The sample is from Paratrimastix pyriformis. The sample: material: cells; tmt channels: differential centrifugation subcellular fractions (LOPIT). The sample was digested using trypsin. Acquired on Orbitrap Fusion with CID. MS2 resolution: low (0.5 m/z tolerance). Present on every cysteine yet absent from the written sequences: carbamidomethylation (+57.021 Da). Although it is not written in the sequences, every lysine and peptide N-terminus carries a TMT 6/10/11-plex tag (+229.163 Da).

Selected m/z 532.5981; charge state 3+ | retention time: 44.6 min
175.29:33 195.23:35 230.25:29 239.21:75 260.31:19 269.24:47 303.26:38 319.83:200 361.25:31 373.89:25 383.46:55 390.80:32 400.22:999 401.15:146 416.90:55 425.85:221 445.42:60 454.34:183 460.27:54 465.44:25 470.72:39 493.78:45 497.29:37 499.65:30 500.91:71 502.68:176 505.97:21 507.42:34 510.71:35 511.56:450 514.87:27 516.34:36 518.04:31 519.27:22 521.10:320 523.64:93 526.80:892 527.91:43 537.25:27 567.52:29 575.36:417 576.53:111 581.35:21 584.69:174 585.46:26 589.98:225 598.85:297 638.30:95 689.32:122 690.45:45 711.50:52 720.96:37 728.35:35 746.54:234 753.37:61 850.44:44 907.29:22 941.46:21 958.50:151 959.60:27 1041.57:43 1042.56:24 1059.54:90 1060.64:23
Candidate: MVDNGPDTHPGAR
Probability correct: 0.99
Mods: only the fixed ones; Calculated monoisotopic mass: 1594.7725 Da; Backbone bonds with an ion: 11 of 12; From protein: DNA-directed RNA polymerase subunit (PAPYR_1390, A0ABQ8USU9); Residues: 402-414; Precursor neutral mass: 1594.772 Da
Assigned peaks: 175.29 is y1 | 303.26 is y3 | 319.83 is y6++ | 361.25 is b1 | 400.22 is y4 | 401.15 is y4 13C | 425.85 is y8++ | 454.34 is y9++ | 460.27 is b2 | 502.68 is y10-NH3++ or y10-H2O++ | 511.56 is y10++ | 521.10 is b8-H2O++ | 526.80 is prec-H2O+++ | 537.25 is y5 | 575.36 is b3 | 576.53 is b3 13C | 589.98 is b9-H2O++ | 598.85 is b9++ | 638.30 is y6 or b10-H2O++ | 689.32 is b4 | 690.45 is b4 13C | 711.50 is b12++ | 728.35 is b5-H2O | 746.54 is b5 | 753.37 is y7 | 850.44 is y8 | 941.46 is b7-NH3 | 958.50 is b7 | 959.60 is b7 13C | 1059.54 is b8 | 1060.64 is b8 13C